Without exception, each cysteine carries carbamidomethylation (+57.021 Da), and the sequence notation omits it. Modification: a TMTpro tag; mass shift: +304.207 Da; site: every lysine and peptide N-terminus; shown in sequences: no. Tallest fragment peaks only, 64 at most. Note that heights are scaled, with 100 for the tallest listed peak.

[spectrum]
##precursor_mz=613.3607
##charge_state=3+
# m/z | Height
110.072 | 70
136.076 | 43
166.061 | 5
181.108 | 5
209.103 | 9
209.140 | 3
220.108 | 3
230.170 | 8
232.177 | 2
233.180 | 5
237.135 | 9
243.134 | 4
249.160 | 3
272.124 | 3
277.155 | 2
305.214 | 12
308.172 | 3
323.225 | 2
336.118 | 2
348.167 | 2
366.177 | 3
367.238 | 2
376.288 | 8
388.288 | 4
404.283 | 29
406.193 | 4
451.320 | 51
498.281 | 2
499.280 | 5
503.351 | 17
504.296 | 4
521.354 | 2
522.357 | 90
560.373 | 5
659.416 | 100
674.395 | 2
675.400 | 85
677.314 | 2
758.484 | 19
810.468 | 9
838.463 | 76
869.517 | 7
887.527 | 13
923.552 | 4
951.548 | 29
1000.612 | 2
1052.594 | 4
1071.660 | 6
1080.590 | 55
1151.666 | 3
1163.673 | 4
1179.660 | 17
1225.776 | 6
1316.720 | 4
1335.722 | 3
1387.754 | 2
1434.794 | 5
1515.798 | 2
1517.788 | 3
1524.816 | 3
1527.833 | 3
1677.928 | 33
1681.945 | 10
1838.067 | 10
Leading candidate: VVGDYIEVHAK
Confidence: confident, 99%
Modifications: only the fixed ones; Monoisotopic mass: 1837.0595 Da; Bonds covered: 10 of 10; Protein: Heat shock protein beta-6 (HSPB6, A0A9F2QYC3); Stretches of unproven order: none
Identified fragments: {"y1": 451.320, "y2": 522.357, "y3": 659.416, "y4": 758.484, "y5": 887.527, "y6": 1000.612, "y7": 1163.673, "y9": 1335.722, "y10": 1434.794, "b1": 404.283, "b2": 503.351, "b3": 560.373, "b4": 675.400, "b5": 838.463, "b6": 951.548, "b7": 1080.590, "b8": 1179.660, "b9": 1316.720, "b10": 1387.754, "y5-H2O": 869.517, "a1": 376.288, "a5": 810.468, "a6": 923.552, "a7": 1052.594, "a8": 1151.666, "precursor": 1838.067, "int(HA-CO)": 181.108, "int(HA)": 209.103, "int(VH-CO)": 209.140, "int(VH)": 237.135, "int(IE)": 243.134, "int(YI-CO)": 249.160, "int(VGD)": 272.124, "int(YI)": 277.155, "int(VHA)": 308.172, "int(GDY)": 336.118, "int(EVH-H2O)": 348.167, "int(EVH)": 366.177, "H immonium": 110.072, "Y immonium": 136.076, "intact tag": 305.214}

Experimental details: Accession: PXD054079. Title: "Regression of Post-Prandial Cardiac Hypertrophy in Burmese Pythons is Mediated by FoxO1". Biological source: Python bivittatus. Proteolytic enzyme: trypsin. Instrument | Q Exactive HF-X. Where isotope peaks gave a fragment's charge, it was converted to its singly charged m/z.